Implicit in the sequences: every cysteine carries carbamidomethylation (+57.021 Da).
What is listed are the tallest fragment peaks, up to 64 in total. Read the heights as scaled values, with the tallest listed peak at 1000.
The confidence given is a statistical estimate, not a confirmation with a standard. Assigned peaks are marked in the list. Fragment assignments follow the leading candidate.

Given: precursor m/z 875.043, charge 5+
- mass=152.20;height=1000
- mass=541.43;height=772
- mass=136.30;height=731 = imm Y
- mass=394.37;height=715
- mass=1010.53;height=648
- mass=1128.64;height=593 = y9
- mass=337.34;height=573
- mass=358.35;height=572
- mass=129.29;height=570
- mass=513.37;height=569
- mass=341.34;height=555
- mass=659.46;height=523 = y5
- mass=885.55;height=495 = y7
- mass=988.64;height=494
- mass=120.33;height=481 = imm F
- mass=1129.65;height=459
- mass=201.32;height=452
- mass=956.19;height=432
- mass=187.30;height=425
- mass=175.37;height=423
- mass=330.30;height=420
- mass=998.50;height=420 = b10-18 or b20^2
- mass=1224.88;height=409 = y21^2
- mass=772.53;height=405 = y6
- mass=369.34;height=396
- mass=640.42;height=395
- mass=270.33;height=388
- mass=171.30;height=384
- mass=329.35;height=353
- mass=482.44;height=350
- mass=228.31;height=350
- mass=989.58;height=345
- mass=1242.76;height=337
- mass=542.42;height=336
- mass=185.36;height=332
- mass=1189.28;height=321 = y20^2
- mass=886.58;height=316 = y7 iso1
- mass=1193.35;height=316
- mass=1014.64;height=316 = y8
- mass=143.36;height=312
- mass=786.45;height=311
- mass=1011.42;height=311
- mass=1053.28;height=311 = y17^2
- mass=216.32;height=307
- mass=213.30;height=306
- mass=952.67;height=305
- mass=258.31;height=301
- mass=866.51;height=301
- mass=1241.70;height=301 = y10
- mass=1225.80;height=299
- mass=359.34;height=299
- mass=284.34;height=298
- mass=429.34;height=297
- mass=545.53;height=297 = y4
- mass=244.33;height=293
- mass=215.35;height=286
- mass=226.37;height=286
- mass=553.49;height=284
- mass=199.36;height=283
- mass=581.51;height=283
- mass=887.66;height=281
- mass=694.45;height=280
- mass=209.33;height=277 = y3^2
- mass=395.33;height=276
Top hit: EPQGFVADATINTPNGVLVASGKHEDM[+15.9949]YTAINELINKLER
How sure: good
Chemical formula: C190H304N52O64S
Intensity explained: 24%
Cleavages seen: 11 of 39
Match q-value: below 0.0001
From protein: Ribosome-associated factor Y (yfiA, P0AD51)
Location: 44-83
Taxon: Escherichia coli
Observed mass: 4370.179 Da

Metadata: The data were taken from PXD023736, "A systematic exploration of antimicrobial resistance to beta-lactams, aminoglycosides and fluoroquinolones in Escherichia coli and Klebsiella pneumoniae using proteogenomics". organism=Escherichia coli. The sample: material: cell pellet; medium: Mueller-Hinton II broth; time: overnight culture. The peptides come from proteins digested with trypsin. Spectra from Orbitrap Fusion Lumos, fragmentation method HCD. Fragment tolerance: 0.5 m/z.